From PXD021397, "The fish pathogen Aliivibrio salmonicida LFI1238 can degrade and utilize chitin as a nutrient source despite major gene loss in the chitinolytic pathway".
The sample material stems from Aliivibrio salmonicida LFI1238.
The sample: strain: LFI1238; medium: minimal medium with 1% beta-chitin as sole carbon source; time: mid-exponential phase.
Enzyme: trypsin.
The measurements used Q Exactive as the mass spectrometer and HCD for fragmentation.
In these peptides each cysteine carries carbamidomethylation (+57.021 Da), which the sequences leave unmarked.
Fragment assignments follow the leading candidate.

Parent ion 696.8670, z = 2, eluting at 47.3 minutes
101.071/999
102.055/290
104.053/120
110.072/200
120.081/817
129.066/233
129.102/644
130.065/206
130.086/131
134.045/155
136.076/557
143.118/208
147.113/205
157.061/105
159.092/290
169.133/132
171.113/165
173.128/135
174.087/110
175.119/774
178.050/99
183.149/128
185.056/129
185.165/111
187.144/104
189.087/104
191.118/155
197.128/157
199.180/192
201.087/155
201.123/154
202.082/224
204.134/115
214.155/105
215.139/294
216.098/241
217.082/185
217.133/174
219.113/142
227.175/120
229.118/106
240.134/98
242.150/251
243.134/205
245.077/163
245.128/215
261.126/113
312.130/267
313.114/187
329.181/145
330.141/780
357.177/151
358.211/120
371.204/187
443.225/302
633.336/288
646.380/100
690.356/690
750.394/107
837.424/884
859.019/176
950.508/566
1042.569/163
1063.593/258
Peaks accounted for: 175.119 = y1, 633.336 = y5, 690.356 = y6, 837.424 = y7, 950.508 = y8, 1063.593 = y9, 202.082 = b2, 330.141 = b3, 443.225 = b4, 371.204 = y3-H2O, 185.056 = b2-NH3, 312.130 = b3-H2O, 313.114 = b3-NH3, 174.087 = a2, 199.180 = int. LL-CO, 214.155 = int. QL-CO, 216.098 = int. SQ, 217.133 = int. PF-CO, 227.175 = int. LL, 242.150 = int. QL, 245.128 = int. PF, 329.181 = int. SQL, 101.071 = Imm-Q, 120.081 = Imm-F
Suggested sequence: NSQLLFGPFVDR, confident, 99%
Calculated monoisotopic mass: 1391.7197 Da
Error: -0.2 ppm
Backbone bonds with an ion: 7 of 11
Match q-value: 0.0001
Protein match: Exported protein (VSAL_II0361, B6EQY5)
Taxon: Aliivibrio salmonicida